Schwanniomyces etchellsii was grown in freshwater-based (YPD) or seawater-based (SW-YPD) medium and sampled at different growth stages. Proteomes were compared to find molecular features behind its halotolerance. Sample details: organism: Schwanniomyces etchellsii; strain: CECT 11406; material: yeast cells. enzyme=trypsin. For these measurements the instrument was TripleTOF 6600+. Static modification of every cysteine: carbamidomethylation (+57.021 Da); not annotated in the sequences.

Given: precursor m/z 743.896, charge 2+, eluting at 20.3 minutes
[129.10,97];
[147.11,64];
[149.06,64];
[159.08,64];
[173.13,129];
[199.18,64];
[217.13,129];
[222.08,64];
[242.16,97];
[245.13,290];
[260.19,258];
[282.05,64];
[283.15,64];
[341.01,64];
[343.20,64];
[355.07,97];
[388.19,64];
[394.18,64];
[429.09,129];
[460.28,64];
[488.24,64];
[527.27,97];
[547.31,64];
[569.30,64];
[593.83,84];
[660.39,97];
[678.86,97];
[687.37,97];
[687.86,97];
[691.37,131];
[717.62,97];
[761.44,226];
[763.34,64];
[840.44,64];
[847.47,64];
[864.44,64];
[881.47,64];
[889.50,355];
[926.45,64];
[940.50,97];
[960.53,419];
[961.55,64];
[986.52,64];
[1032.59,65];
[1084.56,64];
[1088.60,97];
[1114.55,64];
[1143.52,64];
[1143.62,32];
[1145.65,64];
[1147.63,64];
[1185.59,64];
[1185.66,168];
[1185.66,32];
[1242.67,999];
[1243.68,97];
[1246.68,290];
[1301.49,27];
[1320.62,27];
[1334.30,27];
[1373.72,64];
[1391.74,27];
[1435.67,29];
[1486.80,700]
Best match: IMGPQAQTISAELK (fairly confident)
Mods: none
Theoretical neutral mass: 1485.7861 Da
Intensity explained: 55%
What each peak is: y_12 = 1242.67 | precursor = 1486.80 | y_9 = 960.53 | y_8 = 889.50 | b_2 = 245.13 | y_2 = 260.19 | y_7 = 761.44 | y_11 = 1185.66 | b_5 = 527.27 | y_6 = 660.39 | y_13++ = 687.37 | b_9 = 940.50 | y_10 = 1088.60 | y_1 = 147.11 | int. QTI = 343.20 | y_4 = 460.28 | y_5 = 547.31 | y_13 = 1373.72